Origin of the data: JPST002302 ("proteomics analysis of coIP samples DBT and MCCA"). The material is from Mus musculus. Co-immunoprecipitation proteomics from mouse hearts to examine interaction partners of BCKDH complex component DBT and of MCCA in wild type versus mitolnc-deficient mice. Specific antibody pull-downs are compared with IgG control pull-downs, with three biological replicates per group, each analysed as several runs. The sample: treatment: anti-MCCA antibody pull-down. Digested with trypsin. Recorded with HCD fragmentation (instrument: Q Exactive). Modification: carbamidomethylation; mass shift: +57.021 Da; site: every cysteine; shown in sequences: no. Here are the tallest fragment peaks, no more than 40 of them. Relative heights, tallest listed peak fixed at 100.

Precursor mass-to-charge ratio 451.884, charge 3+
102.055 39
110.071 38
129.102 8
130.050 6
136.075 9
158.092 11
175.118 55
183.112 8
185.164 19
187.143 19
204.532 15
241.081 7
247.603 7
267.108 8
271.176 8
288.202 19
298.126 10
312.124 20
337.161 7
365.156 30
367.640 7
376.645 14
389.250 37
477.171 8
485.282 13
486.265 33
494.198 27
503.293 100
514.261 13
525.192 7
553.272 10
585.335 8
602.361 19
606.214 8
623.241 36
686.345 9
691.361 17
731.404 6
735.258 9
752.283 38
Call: (+26)-SNHEEEVNTLR
Certainty: good, 90%
Theoretical neutral mass: 1352.6321 Da | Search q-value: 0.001 | Neutral mass: 1352.630 Da | Order taken from the database: S1-H3
Identified fragments:
175.12,y1
288.20,y2
389.25,y3
503.29,y4
602.36,y5
731.40,y6
365.16,b3
494.20,b4
247.60,b4++
623.24,b5
312.12,b5++
752.28,b6
376.65,b6++
158.09,y1-NH3
271.18,y2-NH3
485.28,y4-H2O
486.27,y4-NH3
585.34,y5-NH3
477.17,b4-NH3
606.21,b5-NH3
735.26,b6-NH3
367.64,b6-H2O++
337.16,a3
267.11,HE internal
525.19,HEEE internal
102.06,imm(E)
110.07,imm(H)